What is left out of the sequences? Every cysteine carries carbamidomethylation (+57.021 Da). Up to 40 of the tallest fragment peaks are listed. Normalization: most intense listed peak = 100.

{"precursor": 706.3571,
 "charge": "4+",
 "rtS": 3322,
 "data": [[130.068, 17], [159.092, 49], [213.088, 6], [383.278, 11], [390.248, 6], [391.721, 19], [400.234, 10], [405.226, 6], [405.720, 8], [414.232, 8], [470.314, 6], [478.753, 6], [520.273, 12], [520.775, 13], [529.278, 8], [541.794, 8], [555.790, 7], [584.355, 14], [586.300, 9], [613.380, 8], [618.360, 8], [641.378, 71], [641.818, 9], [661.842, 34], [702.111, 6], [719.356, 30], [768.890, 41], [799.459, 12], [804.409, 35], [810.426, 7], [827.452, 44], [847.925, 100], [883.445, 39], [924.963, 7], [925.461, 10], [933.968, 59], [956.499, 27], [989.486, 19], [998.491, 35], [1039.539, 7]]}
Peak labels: y10++ at 661.842, y11++ +D at 719.356, y12++ +V at 768.890, y13++ +A at 804.409, y14++ +S at 847.925, y15++ +A at 883.445, y16++ +T at 933.968, y17++ +E at 998.491, b3 +RLL at 383.278, b4 +S at 470.314, b5 +N at 584.355, b6 +G at 641.378, b7 +W at 827.452, b7++ at 414.232, b8 +E at 956.499, b8++ at 478.753, b9++ +T at 529.278, y16-H2O++ at 924.963, y16-NH3++ at 925.461, y17-H2O++ at 989.486, b7-NH3 at 810.426, b7-H2O++ at 405.226, b7-NH3++ at 405.720, b9-H2O at 1039.539, b9-H2O++ at 520.273, b10-H2O++ at 555.790, a6 at 613.380, a7 at 799.459, Imm-W at 159.092, b9-H2O++ M+1 at 520.775
Putative peptide: RLLSNGWETASAVDMMELYNRLPR
Estimated probability: 99%
Mods: none; Molecular formula: C122H196N36O37S2; Calculated mass: 2821.4004 Da; Bonds covered: 12 of 23; From protein: Leucine carboxyl methyltransferase 1 (LCMT1, Q9UIC8); Protein positions: 267-290; Taxon: Homo sapiens; Measured neutral mass: 2821.399 Da

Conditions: Species of origin: Homo sapiens. The peptide ions were fragmented by HCD.